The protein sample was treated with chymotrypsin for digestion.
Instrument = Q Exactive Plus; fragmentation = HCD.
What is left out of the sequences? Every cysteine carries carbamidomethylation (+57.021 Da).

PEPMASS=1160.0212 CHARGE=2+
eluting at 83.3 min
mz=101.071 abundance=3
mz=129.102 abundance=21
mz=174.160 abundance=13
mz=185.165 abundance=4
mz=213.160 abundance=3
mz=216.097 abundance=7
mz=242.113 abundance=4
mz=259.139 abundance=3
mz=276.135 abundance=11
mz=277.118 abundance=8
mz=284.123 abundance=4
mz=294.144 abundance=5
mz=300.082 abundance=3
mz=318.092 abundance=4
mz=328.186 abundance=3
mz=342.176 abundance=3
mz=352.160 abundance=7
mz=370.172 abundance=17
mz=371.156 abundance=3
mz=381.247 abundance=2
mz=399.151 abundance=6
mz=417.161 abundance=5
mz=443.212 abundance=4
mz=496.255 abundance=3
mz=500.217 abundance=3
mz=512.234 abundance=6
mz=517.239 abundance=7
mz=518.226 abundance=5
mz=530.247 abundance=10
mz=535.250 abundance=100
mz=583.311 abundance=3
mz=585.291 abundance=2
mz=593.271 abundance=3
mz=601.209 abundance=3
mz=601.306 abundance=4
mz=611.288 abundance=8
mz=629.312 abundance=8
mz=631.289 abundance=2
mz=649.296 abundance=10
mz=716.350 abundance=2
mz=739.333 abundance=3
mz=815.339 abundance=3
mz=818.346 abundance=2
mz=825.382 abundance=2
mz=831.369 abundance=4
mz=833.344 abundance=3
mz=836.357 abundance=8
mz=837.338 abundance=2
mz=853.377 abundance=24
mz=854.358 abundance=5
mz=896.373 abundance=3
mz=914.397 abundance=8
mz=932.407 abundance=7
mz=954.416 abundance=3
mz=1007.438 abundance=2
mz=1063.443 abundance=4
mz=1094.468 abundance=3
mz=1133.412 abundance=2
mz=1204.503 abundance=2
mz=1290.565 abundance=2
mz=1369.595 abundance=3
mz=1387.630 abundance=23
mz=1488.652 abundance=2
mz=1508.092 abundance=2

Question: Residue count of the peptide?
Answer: The peptide has 23 residues.

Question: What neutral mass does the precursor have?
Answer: Result 2318.028 Da; calc: (m/z − 1.00728) × 2.

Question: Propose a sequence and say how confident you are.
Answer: LVDDSVSDTPGGLGNDQNPGSQF 0.99

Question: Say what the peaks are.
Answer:
101.071,imm. Q
185.165,a2
213.160,b2
216.097,internal SQ
242.113,internal PGS
276.135,y2-18
277.118,y2-17
294.144,y2
300.082,internal DDS-18
318.092,internal DDS
328.186,b3
342.176,internal GLGN
370.172,internal PGSQ
371.156,internal DTPG
417.161,internal VDDS
443.212,b4
512.234,b5-18
517.239,y5-18
518.226,y5-17
530.247,b5
535.250,y5
629.312,b6
631.289,y6-18
649.296,y6
716.350,b7
831.369,b8
914.397,b9-18
932.407,b9
1063.443,y10
1290.565,y13
1369.595,y14-18
1387.630,y14
1488.652,y15

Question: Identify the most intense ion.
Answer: m/z 535.250 represents y5, namely the last 5 residues (PGSQF), charge 1+.